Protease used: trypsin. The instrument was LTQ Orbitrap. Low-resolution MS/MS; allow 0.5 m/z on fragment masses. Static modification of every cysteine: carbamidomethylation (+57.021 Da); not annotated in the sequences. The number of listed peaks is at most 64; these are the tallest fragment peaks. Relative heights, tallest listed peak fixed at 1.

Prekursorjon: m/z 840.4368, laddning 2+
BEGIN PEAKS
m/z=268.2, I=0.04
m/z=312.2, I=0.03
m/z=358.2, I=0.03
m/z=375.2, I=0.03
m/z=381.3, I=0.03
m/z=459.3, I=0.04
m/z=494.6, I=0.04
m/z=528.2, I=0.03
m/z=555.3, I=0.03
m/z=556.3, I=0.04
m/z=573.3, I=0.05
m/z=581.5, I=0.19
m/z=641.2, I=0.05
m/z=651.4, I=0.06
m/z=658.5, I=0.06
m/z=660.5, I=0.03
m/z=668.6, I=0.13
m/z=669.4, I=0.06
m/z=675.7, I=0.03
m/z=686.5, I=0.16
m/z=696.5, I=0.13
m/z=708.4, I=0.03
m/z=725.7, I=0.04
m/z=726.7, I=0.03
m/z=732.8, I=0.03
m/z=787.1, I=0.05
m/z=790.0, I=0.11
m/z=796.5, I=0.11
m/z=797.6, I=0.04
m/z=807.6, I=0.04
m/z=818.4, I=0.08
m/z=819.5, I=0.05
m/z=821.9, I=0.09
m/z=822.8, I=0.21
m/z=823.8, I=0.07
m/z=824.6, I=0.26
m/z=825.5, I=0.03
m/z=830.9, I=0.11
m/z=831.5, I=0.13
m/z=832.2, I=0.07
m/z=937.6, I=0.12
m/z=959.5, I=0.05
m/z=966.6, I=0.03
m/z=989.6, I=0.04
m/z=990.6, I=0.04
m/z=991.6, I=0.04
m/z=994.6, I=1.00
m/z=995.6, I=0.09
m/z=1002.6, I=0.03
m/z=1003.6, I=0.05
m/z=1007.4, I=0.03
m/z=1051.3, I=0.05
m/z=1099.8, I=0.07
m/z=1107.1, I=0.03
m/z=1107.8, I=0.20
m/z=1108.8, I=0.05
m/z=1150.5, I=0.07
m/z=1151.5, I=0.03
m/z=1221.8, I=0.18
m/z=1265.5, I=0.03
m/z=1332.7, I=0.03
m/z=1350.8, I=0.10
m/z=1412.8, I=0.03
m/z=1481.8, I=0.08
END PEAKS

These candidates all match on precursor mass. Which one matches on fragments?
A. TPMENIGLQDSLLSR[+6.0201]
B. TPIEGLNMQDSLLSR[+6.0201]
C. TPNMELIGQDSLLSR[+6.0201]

A fits best. b and y ions that find a matching peak: 19 for A, 12 for B and 14 for C.

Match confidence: confident
Fragment ions:
m/z 994.6: y9
m/z 824.6: y7
m/z 1107.8: y10
m/z 581.5: y5
m/z 1221.8: y11
m/z 686.5: b6
m/z 696.5: y6
m/z 831.5: precursor-H2O++
m/z 937.6: y8
m/z 790.0: y14++
m/z 1350.8: y12
m/z 995.6: y9 isotope
m/z 1099.8: b10
m/z 658.5: a6
m/z 1108.8: y10 isotope
m/z 573.3: b5
m/z 807.6: y7-NH3
m/z 556.3: b5-NH3
m/z 268.2: y2
m/z 459.3: b4
m/z 381.3: y3
m/z 825.5: y7 isotope
m/z 966.6: b9-H2O
m/z 312.2: b3-H2O
m/z 1412.8: b13
m/z 555.3: b5-H2O